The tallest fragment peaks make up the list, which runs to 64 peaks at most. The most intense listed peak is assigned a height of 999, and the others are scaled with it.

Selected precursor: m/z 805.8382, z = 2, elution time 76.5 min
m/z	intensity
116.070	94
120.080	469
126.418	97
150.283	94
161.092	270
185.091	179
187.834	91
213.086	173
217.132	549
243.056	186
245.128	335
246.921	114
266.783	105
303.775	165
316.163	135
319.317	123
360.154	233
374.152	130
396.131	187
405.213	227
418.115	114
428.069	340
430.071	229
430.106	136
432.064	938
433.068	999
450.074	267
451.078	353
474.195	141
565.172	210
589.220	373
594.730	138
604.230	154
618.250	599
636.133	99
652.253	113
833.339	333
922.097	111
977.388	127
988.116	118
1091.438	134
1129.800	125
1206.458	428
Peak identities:
* 618.250 = internal PFGSND
* 120.080 = Imm-F
* 1206.458 = b(12)
* 589.220 = b(6)
* 833.339 = b(8)
* 161.092 = y(2)
* 360.154 = b(3)
* 405.213 = y(4)
* 185.091 = a(2)
* 213.086 = b(2)
* 474.195 = b(5)
* 316.163 = internal PFA
* 1091.438 = b(11)
* 977.388 = b(10)
Best candidate: DPFGGDPFGSNDPFAA, probability 0.99
Modified residues: none
Chemical formula: C73H95N17O25
Error: -4.1 ppm
Matched intensity: 36%
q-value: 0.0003
Protein match: Epidermal growth factor receptor substrate 15-like 1 isoform X1 (LOC116308367, A0A6P8J4M2)
Specificity: one end was not made by the enzyme

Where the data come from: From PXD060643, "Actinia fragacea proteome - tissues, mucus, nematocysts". The sample originates from Actinia fragacea. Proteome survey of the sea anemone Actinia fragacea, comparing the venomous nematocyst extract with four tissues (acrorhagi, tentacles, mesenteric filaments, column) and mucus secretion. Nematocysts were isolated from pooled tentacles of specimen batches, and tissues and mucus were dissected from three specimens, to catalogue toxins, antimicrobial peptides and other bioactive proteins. Experimental condition: extract: SDT buffer protein extract, trypsin digest. Protein digestion was performed with trypsin. Instrument: Q Exactive HF; fragmentation: HCD.